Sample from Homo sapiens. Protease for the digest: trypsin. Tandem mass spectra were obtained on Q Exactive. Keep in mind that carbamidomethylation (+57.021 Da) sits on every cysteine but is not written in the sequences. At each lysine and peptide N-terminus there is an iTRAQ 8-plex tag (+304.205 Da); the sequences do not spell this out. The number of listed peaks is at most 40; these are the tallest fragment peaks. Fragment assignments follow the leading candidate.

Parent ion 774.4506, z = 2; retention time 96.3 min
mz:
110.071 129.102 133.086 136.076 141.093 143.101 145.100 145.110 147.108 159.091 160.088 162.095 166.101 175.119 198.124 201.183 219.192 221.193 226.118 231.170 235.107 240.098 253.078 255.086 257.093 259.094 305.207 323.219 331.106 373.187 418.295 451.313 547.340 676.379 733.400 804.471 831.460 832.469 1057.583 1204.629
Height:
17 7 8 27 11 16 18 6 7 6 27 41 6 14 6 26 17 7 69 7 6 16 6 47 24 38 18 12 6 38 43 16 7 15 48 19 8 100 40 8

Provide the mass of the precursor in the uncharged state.
The neutral mass is 1546.887 Da, from (m/z − 1.00728) × 2.

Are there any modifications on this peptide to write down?
No, none to report.

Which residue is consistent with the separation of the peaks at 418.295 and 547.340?
The gap comes to 129.045. The residue that fits is glutamate (E), residue mass 129.043.

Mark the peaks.
832.469 b5; 733.400 b4; 418.295 b1; 1057.583 b7; 373.187 int PQF; 804.471 a5; 676.379 b3; 231.170 y2; 547.340 b2

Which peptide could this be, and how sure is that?
IEEGVPQFLVL
Confidence in the match: 0.99

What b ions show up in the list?
b1, b2, b3, b4, b5 and b7.

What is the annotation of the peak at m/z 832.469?
m/z 832.469 is b5: the first 5 residues (IEEGV), charge 1+.

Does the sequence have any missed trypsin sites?
No.